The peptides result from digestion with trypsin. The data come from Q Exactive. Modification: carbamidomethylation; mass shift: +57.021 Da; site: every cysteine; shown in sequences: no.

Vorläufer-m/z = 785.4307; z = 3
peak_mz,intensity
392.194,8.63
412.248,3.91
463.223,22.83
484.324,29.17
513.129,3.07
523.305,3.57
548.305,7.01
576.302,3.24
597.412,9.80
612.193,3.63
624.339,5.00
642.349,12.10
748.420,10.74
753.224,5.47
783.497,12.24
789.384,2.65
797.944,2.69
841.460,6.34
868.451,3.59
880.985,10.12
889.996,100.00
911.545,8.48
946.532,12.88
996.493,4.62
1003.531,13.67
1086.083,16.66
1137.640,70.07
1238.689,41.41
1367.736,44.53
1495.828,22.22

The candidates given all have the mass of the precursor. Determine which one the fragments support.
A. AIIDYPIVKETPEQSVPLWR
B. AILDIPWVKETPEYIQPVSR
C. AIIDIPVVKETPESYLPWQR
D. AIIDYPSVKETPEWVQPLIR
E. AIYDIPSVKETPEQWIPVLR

Option E.

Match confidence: 0.99
Interpreted peaks: {"y4": 484.324, "y5": 597.412, "y6": 783.497, "y7": 911.545, "y9": 1137.640, "y10": 1238.689, "y11": 1367.736, "y12": 1495.828, "y12(2+)": 748.420, "y13(2+)": 797.944, "y14(2+)": 841.460, "y15(2+)": 889.996, "y16(2+)": 946.532, "b4": 463.223, "b5": 576.302, "y15-18(2+)": 880.985, "a5": 548.305, "internal PSVKET": 642.349}